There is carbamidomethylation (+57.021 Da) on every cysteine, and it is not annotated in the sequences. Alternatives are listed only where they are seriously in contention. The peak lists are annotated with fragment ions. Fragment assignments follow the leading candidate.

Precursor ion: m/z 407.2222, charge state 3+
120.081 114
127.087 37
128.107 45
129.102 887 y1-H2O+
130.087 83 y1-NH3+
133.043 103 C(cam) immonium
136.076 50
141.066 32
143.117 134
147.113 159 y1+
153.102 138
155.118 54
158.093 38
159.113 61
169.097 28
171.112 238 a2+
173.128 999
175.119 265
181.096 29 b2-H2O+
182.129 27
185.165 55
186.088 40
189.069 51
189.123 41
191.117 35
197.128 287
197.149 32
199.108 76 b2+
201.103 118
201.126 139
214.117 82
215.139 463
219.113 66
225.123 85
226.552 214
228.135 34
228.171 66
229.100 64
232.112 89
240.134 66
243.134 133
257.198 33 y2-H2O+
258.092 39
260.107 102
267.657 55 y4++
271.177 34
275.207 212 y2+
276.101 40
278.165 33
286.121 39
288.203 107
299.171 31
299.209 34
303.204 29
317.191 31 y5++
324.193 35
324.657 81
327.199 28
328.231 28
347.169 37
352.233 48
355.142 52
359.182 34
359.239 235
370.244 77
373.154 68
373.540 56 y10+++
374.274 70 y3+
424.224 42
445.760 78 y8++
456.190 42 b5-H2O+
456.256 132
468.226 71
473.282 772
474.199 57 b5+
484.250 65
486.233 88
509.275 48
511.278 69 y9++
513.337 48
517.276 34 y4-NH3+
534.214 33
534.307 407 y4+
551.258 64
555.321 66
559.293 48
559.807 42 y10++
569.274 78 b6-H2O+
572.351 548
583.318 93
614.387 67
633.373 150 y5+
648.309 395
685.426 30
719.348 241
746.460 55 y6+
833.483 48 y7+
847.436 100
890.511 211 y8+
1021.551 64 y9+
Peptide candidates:
  TPMGSLVCVKK, 99%
Formula: C52H94N14O15S2
Precursor error: -1.4 ppm
Bond coverage: 10 of 10
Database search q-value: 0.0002
From protein: M42 family peptidase (CBS1_04255, A0ABX5QRF8)
Taxon: Fervidobacterium changbaicum

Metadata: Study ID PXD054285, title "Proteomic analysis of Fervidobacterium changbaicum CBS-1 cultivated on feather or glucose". Species: Fervidobacterium changbaicum. Recorded for this sample: strain: CBS-1; genome: CP026721. Proteolysis was carried out with trypsin. Data acquired on Orbitrap Exploris 480.